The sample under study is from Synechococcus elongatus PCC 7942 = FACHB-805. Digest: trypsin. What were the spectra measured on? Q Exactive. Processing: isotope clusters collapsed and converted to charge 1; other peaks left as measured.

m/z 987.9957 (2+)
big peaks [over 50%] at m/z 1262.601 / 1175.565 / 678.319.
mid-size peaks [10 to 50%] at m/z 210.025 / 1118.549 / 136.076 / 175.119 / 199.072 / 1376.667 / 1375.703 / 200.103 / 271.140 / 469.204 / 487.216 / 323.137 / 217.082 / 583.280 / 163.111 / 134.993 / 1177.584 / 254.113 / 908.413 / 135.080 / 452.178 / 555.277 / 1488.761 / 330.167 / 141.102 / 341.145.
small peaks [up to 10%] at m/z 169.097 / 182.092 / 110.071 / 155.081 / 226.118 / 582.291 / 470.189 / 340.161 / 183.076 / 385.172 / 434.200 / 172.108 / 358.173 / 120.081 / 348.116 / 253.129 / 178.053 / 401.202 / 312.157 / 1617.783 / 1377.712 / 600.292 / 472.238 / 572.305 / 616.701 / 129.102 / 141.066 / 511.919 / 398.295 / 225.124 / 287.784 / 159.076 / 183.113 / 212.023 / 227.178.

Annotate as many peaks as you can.
  120.081 immonium F
  141.066 int AS-H2O
  155.081 int GP
  159.076 int AS
  172.108 a2
  175.119 y1
  182.092 b2-H2O
  183.076 b2-NH3
  199.072 int SE-H2O
  200.103 b2
  217.082 int SE
  227.178 int IL
  253.129 b3-H2O
  254.113 b3-NH3
  271.140 b3
  312.157 int SEI-H2O
  330.167 int SEI
  340.161 b4-H2O
  341.145 b4-NH3
  358.173 b4
  401.202 int ASEI
  434.200 y4
  469.204 b5-H2O
  470.189 b5-NH3
  487.216 b5
  572.305 a6
  582.291 b6-H2O
  583.280 b6-NH3
  600.292 b6
  678.319 y6
  908.413 y8
  1118.549 y10
  1175.565 y11
  1262.601 y12
  1375.703 y13
  1377.712 b14-NH3
  1488.761 y14

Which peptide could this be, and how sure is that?
QAASEILSGPITEPFSGDR
Probability: 0.99
Other possibilities: none found

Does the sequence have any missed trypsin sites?
Missed sites: 0.